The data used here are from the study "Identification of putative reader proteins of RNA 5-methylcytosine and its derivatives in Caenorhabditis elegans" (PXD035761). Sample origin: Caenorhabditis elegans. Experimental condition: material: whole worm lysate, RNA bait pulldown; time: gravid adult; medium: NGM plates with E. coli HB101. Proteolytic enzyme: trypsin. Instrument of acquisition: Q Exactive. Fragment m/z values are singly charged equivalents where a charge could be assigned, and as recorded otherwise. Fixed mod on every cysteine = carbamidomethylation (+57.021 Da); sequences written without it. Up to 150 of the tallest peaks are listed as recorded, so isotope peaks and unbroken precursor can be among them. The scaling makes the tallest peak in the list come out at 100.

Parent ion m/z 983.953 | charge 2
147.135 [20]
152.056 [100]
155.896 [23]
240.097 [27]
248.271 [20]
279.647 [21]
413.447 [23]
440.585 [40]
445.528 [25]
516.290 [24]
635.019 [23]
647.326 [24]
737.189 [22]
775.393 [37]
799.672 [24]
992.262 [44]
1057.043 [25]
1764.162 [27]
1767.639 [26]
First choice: (pyro)-QQLDSFDEFVQMNVQR
P(correct): 90%
Next best: none
Chemical formula: C85H127N23O29S; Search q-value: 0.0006; Protein match: DNA-directed RNA polymerase II subunit RPB2 (rpb-2, Q10578); Organism: Caenorhabditis elegans
Peak identities: 516.290 (y4), 647.326 (y5 +M), 775.393 (y6 +Q), 240.097 (b2 +(pyro)-QQ)